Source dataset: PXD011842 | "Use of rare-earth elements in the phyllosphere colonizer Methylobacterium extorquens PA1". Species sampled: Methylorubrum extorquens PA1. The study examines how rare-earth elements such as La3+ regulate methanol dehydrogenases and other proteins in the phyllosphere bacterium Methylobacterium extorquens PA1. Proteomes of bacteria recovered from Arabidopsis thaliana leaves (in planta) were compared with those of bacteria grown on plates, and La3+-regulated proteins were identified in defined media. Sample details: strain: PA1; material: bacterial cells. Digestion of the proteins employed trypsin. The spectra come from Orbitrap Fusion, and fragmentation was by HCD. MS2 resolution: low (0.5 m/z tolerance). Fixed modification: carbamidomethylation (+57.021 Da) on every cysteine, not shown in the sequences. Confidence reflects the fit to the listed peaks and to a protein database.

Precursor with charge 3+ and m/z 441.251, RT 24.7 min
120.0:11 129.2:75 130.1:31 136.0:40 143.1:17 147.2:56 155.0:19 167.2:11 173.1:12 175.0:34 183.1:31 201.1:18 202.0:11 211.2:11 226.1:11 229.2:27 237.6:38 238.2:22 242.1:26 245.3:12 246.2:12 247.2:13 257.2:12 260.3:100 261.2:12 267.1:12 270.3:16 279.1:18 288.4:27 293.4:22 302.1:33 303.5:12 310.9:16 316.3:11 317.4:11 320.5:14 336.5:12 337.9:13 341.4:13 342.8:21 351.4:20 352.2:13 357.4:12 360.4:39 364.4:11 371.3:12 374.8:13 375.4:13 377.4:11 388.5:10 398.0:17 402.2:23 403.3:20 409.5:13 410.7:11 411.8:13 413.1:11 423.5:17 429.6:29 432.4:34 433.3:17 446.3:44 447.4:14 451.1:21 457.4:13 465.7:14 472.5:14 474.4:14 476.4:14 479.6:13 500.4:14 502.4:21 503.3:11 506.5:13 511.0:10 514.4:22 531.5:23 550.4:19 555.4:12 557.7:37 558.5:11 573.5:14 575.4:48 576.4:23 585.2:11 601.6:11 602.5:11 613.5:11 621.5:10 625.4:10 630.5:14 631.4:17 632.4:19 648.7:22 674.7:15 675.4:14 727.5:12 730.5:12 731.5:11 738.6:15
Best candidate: KKYVEVEADLK
Confidence in the match: 0.99
PTMs: none | Formula: C60H100N14O19 | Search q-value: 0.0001 | Order not shown by the fragments: Y3-E5
Fragment annotation:
260.3,y2
129.2,b2^2+ or y1-H2O
147.2,y1
575.4,y5
446.3,y4
136.0,imm Y
288.4,y5^2+
576.4,y5 13C
502.4,b4-NH3
447.4,y4 13C
474.4,b8^2+
337.9,y6^2+
257.2,b2